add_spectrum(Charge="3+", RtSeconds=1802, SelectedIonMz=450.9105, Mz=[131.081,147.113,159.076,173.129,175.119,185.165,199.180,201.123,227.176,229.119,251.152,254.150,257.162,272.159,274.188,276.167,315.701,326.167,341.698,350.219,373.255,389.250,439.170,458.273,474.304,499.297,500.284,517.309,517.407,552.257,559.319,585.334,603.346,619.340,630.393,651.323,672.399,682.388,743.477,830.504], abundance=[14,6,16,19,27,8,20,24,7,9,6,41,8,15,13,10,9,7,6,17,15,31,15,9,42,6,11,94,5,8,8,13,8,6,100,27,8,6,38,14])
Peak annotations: 175.119: y1 +R; 274.188: y2 +V; 373.255: y3 +V; 474.304: y4 +T; 603.346: y5 +E; 350.219: b3 +VLH; 651.323: b5 +WD; 326.167: b5^2+; 257.162: y2-17; 585.334: y5-18; 682.388: y6-18; 341.698: y6-18^2+; 185.165: a2; 439.170: int HWD; 552.257: int LHWD
First choice: VLHWDPETVVR
Conf.: 0.99
Other candidates: none close
Modifications: none | Monoisotopic mass: 1349.7092 Da | Precursor error: +0.4 ppm | Explained intensity: 29% | Backbone bonds with an ion: 7 of 10 | Protein match: Ras-related protein Rab-38 (RAB38, P57729) | Residues: 50-60 | Observed mass: 1349.710 Da
Probably co-isolated: ASLLQLTR/2 at m/z 451.28, with 159.076: b2; 272.159: b3; 276.167: y2; 389.250: y3; 517.309: y4; 630.393: y5; 743.477: y6; 830.504: y7

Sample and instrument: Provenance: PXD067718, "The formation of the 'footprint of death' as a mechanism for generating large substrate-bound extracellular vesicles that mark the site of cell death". Organism of origin: Homo sapiens. A431 cells treated with ABT-737 plus S63845; FOOD enriched in situ by PBS washes and trypsin/EDTA, lysed; SDS-PAGE, 10 bands per lane, in-gel trypsin digestion; nano-LC C18, Orbitrap Eclipse, positive DDA, HCD. Sample conditions: strain: A431; treatment: BH3-mimetic cocktail (ABT-737 plus S63845); dose: 2.5 µM ABT-737, 0.5 µM S63845. Enzyme: trypsin. The spectra come from Orbitrap Eclipse, and fragmentation was by HCD.